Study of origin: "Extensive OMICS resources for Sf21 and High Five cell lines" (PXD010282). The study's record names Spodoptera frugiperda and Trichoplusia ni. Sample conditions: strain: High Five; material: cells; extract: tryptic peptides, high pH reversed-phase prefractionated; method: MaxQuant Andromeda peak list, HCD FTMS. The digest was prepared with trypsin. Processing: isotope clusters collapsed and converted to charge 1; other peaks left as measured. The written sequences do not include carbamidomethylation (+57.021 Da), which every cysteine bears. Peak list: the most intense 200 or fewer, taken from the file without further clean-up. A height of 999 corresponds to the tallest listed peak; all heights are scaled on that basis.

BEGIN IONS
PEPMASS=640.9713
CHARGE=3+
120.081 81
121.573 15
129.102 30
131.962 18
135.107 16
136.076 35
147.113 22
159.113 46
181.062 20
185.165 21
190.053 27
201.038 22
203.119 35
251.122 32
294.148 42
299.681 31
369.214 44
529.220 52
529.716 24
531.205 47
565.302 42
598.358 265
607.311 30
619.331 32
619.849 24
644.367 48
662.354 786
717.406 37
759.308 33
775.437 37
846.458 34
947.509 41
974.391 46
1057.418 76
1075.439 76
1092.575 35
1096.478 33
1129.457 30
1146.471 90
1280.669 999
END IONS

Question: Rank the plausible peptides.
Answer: FMDHPMSQTALPSALM(ox)K (99%)

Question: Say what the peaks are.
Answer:
662.354	y6
598.358	y6-CH4SO
1146.471	b10
120.081	immonium F
1057.418	b9-H2O
1075.439	b9
529.220	b9-H2O²⁺
531.205	b4
974.391	b8
369.214	ALPS internal
565.302	y5
294.148	y2
947.509	y9
775.437	y7
846.458	y8
759.308	b6
251.122	a2
1129.457	b10-NH3
129.102	y1-H2O
147.113	y1